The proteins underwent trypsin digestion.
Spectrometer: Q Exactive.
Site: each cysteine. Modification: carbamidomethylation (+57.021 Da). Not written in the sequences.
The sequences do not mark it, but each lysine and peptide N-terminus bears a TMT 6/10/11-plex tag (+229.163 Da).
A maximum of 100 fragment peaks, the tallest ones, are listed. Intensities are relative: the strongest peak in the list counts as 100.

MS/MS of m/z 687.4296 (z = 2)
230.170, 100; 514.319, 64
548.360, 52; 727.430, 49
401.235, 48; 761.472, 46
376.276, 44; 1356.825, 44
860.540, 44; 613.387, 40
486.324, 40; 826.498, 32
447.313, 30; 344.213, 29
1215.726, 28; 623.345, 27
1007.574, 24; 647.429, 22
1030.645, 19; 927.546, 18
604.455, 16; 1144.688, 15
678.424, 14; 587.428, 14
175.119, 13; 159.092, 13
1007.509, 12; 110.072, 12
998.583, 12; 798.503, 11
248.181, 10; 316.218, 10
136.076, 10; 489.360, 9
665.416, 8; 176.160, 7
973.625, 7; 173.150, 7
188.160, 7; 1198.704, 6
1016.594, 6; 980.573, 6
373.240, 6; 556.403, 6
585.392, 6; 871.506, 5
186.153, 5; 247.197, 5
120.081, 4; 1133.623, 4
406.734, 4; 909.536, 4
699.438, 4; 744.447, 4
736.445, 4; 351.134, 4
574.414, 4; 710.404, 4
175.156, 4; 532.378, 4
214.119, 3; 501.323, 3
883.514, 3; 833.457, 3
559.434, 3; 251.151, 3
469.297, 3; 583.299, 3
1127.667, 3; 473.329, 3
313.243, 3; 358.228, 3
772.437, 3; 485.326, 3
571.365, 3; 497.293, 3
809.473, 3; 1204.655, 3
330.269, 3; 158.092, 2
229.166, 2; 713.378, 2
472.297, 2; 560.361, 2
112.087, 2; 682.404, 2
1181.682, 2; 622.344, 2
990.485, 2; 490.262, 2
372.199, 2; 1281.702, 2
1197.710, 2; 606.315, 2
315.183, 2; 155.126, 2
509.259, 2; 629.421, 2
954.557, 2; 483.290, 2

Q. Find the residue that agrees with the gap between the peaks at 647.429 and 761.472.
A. gap=114.043; residue=asparagine (N); residue mass=114.043

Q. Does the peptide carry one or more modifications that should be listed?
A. No reportable modification.

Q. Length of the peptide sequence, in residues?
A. 9 residues.

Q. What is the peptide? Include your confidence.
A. NGIVNVTAK - 0.99

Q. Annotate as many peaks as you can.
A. {"376.28": "y1+", "447.31": "y2+", "548.36": "y3+", "647.43": "y4+", "761.47": "y5+", "860.54": "y6+", "973.63": "y7+", "1030.65": "y8+", "344.21": "b1+", "401.24": "b2+", "514.32": "b3+", "613.39": "b4+", "727.43": "b5+", "826.50": "b6+", "927.55": "b7+", "998.58": "b8+", "629.42": "y4-H2O+", "744.45": "y5-NH3+", "497.29": "b3-NH3+", "710.40": "b5-NH3+", "809.47": "b6-NH3+", "909.54": "b7-H2O+", "980.57": "b8-H2O+", "316.22": "a1+", "373.24": "a2+", "486.32": "a3+", "585.39": "a4+", "699.44": "a5+", "798.50": "a6+", "678.42": "precursor-H2O++", "214.12": "internal VN", "230.17": "tag ion"}

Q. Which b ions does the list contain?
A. b1, b2, b3, b4, b5, b6, b7 and b8.

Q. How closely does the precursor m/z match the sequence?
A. Error in ppm: +0.2 (calculated m/z 687.4295).